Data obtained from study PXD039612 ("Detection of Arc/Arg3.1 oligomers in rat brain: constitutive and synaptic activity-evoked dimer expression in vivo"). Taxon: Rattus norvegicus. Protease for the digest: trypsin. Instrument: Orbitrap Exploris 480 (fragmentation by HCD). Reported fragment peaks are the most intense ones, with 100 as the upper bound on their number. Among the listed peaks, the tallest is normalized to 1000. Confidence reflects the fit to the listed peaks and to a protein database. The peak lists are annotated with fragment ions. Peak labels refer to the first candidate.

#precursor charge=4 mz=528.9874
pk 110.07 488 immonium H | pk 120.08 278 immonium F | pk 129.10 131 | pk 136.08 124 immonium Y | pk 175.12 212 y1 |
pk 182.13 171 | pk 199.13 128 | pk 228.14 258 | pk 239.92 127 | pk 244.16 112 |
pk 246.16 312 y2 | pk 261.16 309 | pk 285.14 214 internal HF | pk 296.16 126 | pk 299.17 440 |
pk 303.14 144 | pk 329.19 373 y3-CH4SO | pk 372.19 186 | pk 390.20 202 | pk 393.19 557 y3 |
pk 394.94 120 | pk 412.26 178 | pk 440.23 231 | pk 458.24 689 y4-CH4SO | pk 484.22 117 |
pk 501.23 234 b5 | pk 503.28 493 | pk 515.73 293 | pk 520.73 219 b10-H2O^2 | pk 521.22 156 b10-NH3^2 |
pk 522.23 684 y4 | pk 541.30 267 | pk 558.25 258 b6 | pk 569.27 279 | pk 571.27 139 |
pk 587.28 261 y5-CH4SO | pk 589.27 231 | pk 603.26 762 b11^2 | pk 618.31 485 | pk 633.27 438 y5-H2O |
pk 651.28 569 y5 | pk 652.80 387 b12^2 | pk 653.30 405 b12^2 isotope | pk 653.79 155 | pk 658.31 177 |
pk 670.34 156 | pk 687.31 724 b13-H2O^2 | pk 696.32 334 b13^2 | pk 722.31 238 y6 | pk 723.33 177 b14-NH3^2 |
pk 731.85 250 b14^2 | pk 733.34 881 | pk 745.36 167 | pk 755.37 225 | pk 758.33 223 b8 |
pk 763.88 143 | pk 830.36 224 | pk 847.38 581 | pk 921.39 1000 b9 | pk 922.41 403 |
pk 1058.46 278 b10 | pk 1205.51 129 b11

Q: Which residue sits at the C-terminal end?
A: R, arginine.

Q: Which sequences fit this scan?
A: KGEADGAEYHFVSAEEM[Oxidation]AR (prob. 99%)

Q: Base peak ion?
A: The peak at m/z 921.39 comes from b9, that is, the first 9 residues (KGEADGAEY), charge 1+.

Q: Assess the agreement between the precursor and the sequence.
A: Theory gives m/z 528.9877; the error is then -0.6 ppm.

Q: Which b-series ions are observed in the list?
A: b5, b6, b8, b9, b10, b11, b12, b13 and b14.

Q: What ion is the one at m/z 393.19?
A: What appears at m/z 393.19 is y3, namely the last 3 residues (MAR), charge 1+.